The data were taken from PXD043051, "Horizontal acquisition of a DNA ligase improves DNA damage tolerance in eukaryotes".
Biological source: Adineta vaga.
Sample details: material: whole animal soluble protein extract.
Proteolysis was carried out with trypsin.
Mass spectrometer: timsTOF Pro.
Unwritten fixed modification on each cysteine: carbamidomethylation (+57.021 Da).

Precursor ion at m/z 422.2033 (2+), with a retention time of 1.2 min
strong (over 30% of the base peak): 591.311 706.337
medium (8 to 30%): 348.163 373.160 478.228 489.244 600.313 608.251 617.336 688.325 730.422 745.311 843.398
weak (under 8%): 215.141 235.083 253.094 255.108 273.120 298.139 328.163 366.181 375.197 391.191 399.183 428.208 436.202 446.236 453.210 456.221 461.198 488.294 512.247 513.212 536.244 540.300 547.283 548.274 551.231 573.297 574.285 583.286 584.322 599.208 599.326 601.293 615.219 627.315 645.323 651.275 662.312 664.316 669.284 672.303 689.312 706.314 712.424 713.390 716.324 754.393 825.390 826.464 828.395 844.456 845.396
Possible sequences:
* HDLSTDR, 0.99
Modifications: none
Molecular formula: C33H54N12O14
Calculated mass: 842.3882 Da
Precursor mass error: +4.5 ppm
Matched intensity: 55%
Precursor neutral mass: 842.392 Da
Residues whose order the peaks leave open: T5-D6
Peaks accounted for:
y6: 706.337
y5: 591.311
precursor: 843.398
y4: 478.228
b3-H2O: 348.163
y6-H2O: 688.325
y6-NH3: 689.312
b2: 253.094
y4-NH3: 461.198
y5-H2O: 573.297
y5-NH3: 574.285
y2-NH3: 273.120
y3: 391.191
b6-H2O: 651.275
b3: 366.181
b6: 669.284
b4: 453.210
b2-H2O: 235.083
b5-H2O: 536.244